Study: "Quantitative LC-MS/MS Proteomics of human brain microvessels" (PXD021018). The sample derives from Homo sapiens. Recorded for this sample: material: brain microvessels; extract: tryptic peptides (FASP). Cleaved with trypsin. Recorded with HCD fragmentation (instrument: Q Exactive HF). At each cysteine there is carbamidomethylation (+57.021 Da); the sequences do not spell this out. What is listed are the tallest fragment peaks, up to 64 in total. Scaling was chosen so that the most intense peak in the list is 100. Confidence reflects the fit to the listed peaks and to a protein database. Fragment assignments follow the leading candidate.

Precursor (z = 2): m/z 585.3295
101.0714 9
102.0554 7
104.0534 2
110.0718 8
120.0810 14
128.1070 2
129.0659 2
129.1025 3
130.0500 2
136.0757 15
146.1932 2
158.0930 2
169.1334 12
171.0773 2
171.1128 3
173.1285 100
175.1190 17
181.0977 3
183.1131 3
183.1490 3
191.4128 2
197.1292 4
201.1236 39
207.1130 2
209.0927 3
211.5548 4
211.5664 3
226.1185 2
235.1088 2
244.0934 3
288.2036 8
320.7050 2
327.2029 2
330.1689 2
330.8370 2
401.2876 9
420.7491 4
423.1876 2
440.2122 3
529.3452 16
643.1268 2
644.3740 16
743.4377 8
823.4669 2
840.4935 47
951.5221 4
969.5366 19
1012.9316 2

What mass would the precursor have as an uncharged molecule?
1168.644 Da, obtained as 2 × (m/z − 1.00728).

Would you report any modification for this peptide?
No, none to report.

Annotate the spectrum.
{"immonium Q": 101.0714, "immonium E": 102.0554, "y1-NH3": 158.0930, "PV-CO internal": 169.1334, "a2": 173.1285, "y1": 175.1190, "b2-H2O": 183.1131, "PV internal": 197.1292, "b2": 201.1236, "DQ internal": 244.0934, "y2": 288.2036, "b3": 330.1689, "y3": 401.2876, "y7++": 420.7491, "PVDQ internal": 440.2122, "y4": 529.3452, "y5": 644.3740, "y6": 743.4377, "y7-NH3": 823.4669, "y7": 840.4935, "y8-H2O": 951.5221, "y8": 969.5366}

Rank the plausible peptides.
TVEPVDQLLR (99%)